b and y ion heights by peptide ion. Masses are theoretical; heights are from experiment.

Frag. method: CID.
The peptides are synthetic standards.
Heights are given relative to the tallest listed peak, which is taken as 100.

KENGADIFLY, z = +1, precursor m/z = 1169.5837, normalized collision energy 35
ion at 372.188, 1 "b3"
ion at 429.209, 1 "b4"
ion at 442.234, 2 "y3"
ion at 500.246, 9 "b5"
ion at 555.318, 5 "y4"
ion at 615.273, 38 "b6"
ion at 728.357, 40 "b7"
ion at 875.426, 48 "b8"
ion at 912.446, 1 "y8"
ion at 988.510, 100 "b9"
ion at 1041.489, 2 "y9"

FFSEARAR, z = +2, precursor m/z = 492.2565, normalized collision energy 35
ion at 175.119, 42 "y1"
ion at 237.151, 86 "y4 2+"
ion at 246.156, 28 "y2"
ion at 295.144, 64 "b2"
ion at 301.672, 8 "y5 2+"
ion at 345.188, 58 "y6 2+"
ion at 382.176, 19 "b3"
ion at 402.257, 11 "y3"
ion at 418.722, 75 "y7 2+"
ion at 473.294, 69 "y4"
ion at 511.219, 6 "b4"
ion at 602.337, 17 "y5"
ion at 689.369, 100 "y6"
ion at 738.357, 36 "b6"
ion at 809.394, 47 "b7"
ion at 836.437, 8 "y7"

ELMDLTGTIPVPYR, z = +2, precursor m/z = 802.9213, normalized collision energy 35
ion at 243.134, 1 "b2"
ion at 435.235, 40 "y3"
ion at 489.201, 2 "b4"
ion at 534.303, 1 "y4"
ion at 558.824, 2 "y10 2+"
ion at 602.285, 6 "b5"
ion at 631.356, 100 "y5"
ion at 681.858, 3 "y12 2+"
ion at 703.333, 9 "b6"
ion at 738.400, 15 "y13 2+"
ion at 744.440, 18 "y6"
ion at 760.355, 4 "b7"
ion at 845.488, 7 "y7"
ion at 861.402, 8 "b8"
ion at 902.509, 22 "y8"
ion at 974.486, 33 "b9"
ion at 1003.557, 21 "y9"
ion at 1116.641, 2 "y10"
ion at 1170.608, 15 "b11"
ion at 1231.668, 4 "y11"
ion at 1362.709, 1 "y12"
ion at 1430.724, 1 "b13"

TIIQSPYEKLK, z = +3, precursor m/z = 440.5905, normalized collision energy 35
ion at 215.139, 7 "b2"
ion at 496.774, 3 "y8 2+"
ion at 553.316, 100 "y9 2+"
ion at 609.858, 3 "y10 2+"

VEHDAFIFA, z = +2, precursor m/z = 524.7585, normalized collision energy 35
ion at 237.123, 52 "y2"
ion at 350.207, 5 "y3"
ion at 406.701, 3 "b7 2+"
ion at 480.235, 82 "b8 2+"
ion at 481.204, 27 "b4"
ion at 497.276, 3 "y4"
ion at 552.241, 2 "b5"
ion at 699.310, 11 "b6"
ion at 812.394, 100 "b7"
ion at 959.462, 4 "b8"

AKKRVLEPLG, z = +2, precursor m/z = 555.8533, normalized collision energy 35
ion at 189.123, 5 "y2"
ion at 200.139, 2 "b2"
ion at 286.176, 28 "y3"
ion at 348.748, 2 "b6 2+"
ion at 413.269, 5 "b7 2+"
ion at 415.219, 3 "y4"
ion at 456.287, 4 "y8 2+"
ion at 461.795, 16 "b8 2+"
ion at 484.335, 3 "b4"
ion at 518.337, 100 "b9 2+"
ion at 520.335, 4 "y9 2+"
ion at 528.303, 1 "y5"
ion at 583.404, 2 "b5"
ion at 696.488, 19 "b6"
ion at 783.472, 4 "y7"
ion at 825.531, 64 "b7"
ion at 911.567, 9 "y8"

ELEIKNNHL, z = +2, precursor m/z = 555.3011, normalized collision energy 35
ion at 243.134, 18 "b2"
ion at 269.161, 5 "y2"
ion at 313.174, 5 "y5 2+"
ion at 369.716, 18 "y6 2+"
ion at 372.177, 16 "b3"
ion at 383.204, 3 "y3"
ion at 434.238, 13 "y7 2+"
ion at 485.261, 5 "b4"
ion at 489.754, 100 "b8 2+"
ion at 490.780, 30 "y8 2+"
ion at 497.247, 25 "y4"
ion at 625.342, 43 "y5"
ion at 738.426, 29 "y6"
ion at 841.441, 4 "b7"
ion at 867.468, 26 "y7"
ion at 978.500, 4 "b8"

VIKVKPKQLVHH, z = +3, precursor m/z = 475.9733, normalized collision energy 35
ion at 156.077, 17 "y1"
ion at 213.160, 9 "b2"
ion at 293.136, 2 "y2"
ion at 341.255, 3 "b3"
ion at 392.204, 3 "y3"
ion at 397.287, 7 "b7 2+"
ion at 429.751, 15 "y7 2+"
ion at 440.323, 8 "b4"
ion at 461.316, 19 "b8 2+"
ion at 493.798, 9 "y8 2+"
ion at 505.288, 3 "y4"
ion at 517.858, 2 "b9 2+"
ion at 543.333, 32 "y9 2+"
ion at 567.392, 4 "b10 2+"
ion at 568.418, 2 "b5"
ion at 607.380, 100 "y10 2+"
ion at 633.347, 3 "y5"
ion at 635.922, 42 "b11 2+"
ion at 663.922, 12 "y11 2+"
ion at 665.471, 2 "b6"
ion at 793.566, 2 "b7"
ion at 858.494, 6 "y7"
ion at 921.624, 1 "b8"

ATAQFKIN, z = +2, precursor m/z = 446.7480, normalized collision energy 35
ion at 133.061, 13 "y1"
ion at 173.092, 28 "b2"
ion at 244.129, 6 "b3"
ion at 246.145, 13 "y2"
ion at 261.158, 6 "y4 2+"
ion at 324.179, 2 "b6 2+"
ion at 325.187, 8 "y5 2+"
ion at 360.706, 100 "y6 2+"
ion at 372.188, 27 "b4"
ion at 374.240, 24 "y3"
ion at 380.721, 5 "b7 2+"
ion at 411.229, 25 "y7 2+"
ion at 519.256, 19 "b5"
ion at 521.308, 98 "y4"
ion at 647.351, 13 "b6"
ion at 649.367, 50 "y5"
ion at 720.404, 73 "y6"
ion at 760.435, 58 "b7"

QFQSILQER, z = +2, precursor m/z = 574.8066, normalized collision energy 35
ion at 175.119, 2 "y1"
ion at 276.134, 6 "b2"
ion at 304.162, 15 "y2"
ion at 404.193, 6 "b3"
ion at 432.220, 39 "y3"
ion at 437.243, 5 "y7 2+"
ion at 491.225, 2 "b4"
ion at 510.777, 2 "y8 2+"
ion at 545.304, 100 "y4"
ion at 604.309, 4 "b5"
ion at 658.388, 15 "y5"
ion at 717.393, 4 "b6"
ion at 745.420, 40 "y6"
ion at 845.452, 2 "b7"
ion at 873.479, 21 "y7"
ion at 974.494, 2 "b8"

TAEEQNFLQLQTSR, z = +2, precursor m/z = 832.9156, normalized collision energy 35
ion at 262.151, 7 "y2"
ion at 302.135, 3 "b3"
ion at 363.199, 44 "y3"
ion at 431.177, 7 "b4"
ion at 491.257, 64 "y4"
ion at 559.236, 11 "b5"
ion at 604.341, 100 "y5"
ion at 617.831, 3 "y10 2+"
ion at 673.279, 13 "b6"
ion at 682.352, 8 "y11 2+"
ion at 732.400, 91 "y6"
ion at 746.873, 10 "y12 2+"
ion at 782.392, 2 "y13 2+"
ion at 820.347, 17 "b7"
ion at 845.484, 82 "y7"
ion at 933.431, 27 "b8"
ion at 992.552, 38 "y8"
ion at 1061.490, 35 "b9"
ion at 1106.595, 43 "y9"
ion at 1174.574, 39 "b10"
ion at 1234.654, 21 "y10"
ion at 1302.632, 30 "b11"
ion at 1363.696, 9 "y11"
ion at 1403.680, 10 "b12"
ion at 1490.712, 4 "b13"
ion at 1492.739, 3 "y12"

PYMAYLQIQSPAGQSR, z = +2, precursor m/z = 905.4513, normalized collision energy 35
ion at 261.123, 1 "b2"
ion at 392.164, 4 "b3"
ion at 447.231, 5 "y4"
ion at 463.201, 8 "b4"
ion at 518.268, 3 "y5"
ion at 615.321, 64 "y6"
ion at 626.264, 19 "b5"
ion at 702.353, 100 "y7"
ion at 709.873, 1 "y13 2+"
ion at 739.348, 29 "b6"
ion at 775.393, 4 "y14 2+"
ion at 830.411, 68 "y8"
ion at 856.925, 3 "y15 2+"
ion at 867.407, 39 "b7"
ion at 943.496, 48 "y9"
ion at 980.491, 54 "b8"
ion at 1071.554, 53 "y10"
ion at 1108.550, 59 "b9"
ion at 1184.638, 40 "y11"
ion at 1195.582, 40 "b10"
ion at 1347.702, 20 "y12"
ion at 1363.672, 6 "b12"
ion at 1418.739, 10 "y13"
ion at 1420.693, 2 "b13"
ion at 1548.752, 9 "b14"
ion at 1549.779, 5 "y14"
ion at 1635.784, 4 "b15"